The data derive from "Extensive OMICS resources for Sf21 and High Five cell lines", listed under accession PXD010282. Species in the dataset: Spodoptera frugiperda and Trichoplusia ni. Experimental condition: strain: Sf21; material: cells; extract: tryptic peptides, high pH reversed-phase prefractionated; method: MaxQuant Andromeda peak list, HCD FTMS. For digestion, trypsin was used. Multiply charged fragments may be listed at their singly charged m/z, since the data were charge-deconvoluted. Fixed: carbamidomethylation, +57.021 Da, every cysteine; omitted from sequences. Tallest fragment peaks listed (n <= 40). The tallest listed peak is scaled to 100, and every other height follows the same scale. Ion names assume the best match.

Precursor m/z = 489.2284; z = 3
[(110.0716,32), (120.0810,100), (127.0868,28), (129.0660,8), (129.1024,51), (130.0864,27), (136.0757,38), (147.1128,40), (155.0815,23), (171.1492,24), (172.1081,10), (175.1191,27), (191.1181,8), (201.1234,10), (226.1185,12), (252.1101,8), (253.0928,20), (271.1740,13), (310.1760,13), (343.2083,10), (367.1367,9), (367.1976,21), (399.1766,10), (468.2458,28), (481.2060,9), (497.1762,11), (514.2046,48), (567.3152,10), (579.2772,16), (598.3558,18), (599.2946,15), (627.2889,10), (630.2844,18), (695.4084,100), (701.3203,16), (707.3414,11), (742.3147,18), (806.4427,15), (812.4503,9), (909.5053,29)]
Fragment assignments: Imm-H 110.0716 | Imm-F 120.0810 | y1-H2O 129.1024 | y1-NH3 130.0864 | Imm-Y 136.0757 | y1 147.1128 | internal NH 252.1101 | internal HD 253.0928 | y2 310.1760 | internal NHD 367.1367 | y3 367.1976 | b3 399.1766 | y4 468.2458 | internal HDID 481.2060 | b4-NH3 497.1762 | b4 514.2046 | y5-NH3 579.2772 | a5 599.2946 | b5 627.2889 | y6-NH3 707.3414 | b6 742.3147
Proposed peptide: FNHDIDQQTGYK
Reliability: 0.99
Competing matches: -
Formula: C64H92N18O22; Calculated mass: 1464.6634 Da; Matched intensity: 58%; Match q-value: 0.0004; Measured neutral mass: 1464.663 Da; Stretches of unproven order: F1-H3